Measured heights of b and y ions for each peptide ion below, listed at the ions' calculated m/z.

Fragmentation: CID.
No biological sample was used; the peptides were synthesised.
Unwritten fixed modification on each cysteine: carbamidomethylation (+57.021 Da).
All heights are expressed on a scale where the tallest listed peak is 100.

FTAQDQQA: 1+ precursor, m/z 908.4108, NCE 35
320.160 2 b3+
346.172 8 y3+
448.219 10 b4+
461.199 4 y4+
563.246 22 b5+
589.258 10 y5+
660.295 37 y6+
691.305 47 b6+
761.342 2 y7+
819.363 100 b7+

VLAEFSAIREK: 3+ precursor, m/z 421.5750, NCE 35
147.113 2 y1+
213.160 6 b2+
413.239 8 b4+
432.257 2 y3+
490.264 2 y8++
494.285 1 b9++
525.783 100 y9++
545.341 2 y4+
582.325 9 y10++
616.378 10 y5+

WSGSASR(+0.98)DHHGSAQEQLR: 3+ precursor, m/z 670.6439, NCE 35
274.119 8 b2+
416.262 4 y3+
418.172 3 b4+
444.730 2 y8++
489.209 3 b5+
513.260 10 y9++
545.304 3 y4+
561.739 3 b10++
581.789 24 y10++
590.250 1 b11++
633.766 3 b12++
639.303 23 y11++
673.363 2 y5+
717.845 5 y12++
744.400 5 y6+
761.361 27 y13++
796.880 19 y14++
797.835 6 b15++
831.432 7 y7+
840.396 11 y15++
848.353 9 b8+
861.864 1 b16++
868.907 100 y16++
888.453 12 y8+
912.423 48 y17++
918.406 4 b17++
985.412 2 b9+
1025.512 2 y9+
1162.571 1 y10+

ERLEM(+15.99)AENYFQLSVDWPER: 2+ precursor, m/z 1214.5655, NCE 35
401.214 3 y3+
528.278 4 b4+
587.294 100 y4+
702.321 2 y5+
875.393 4 b7+
888.421 3 y7+
921.422 1 b15++
1001.505 3 y8+
1129.564 3 y9+
1150.044 14 y18++
1152.499 2 b9+
1276.632 2 y10+
1439.695 3 y11+
1553.738 6 y12+
1726.811 2 b14+
1841.837 44 b15+
1900.853 1 y15+

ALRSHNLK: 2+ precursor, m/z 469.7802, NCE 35
147.113 14 y1+
185.128 5 b2+
260.197 12 y2+
283.164 3 b5++
340.185 100 b6++
341.230 14 b3+
374.240 20 y3+
377.720 5 y6++
396.727 98 b7++
428.262 6 b4+
434.262 5 y7++
511.299 2 y4+
565.320 30 b5+
598.331 8 y5+
679.363 38 b6+
754.432 20 y6+
792.448 83 b7+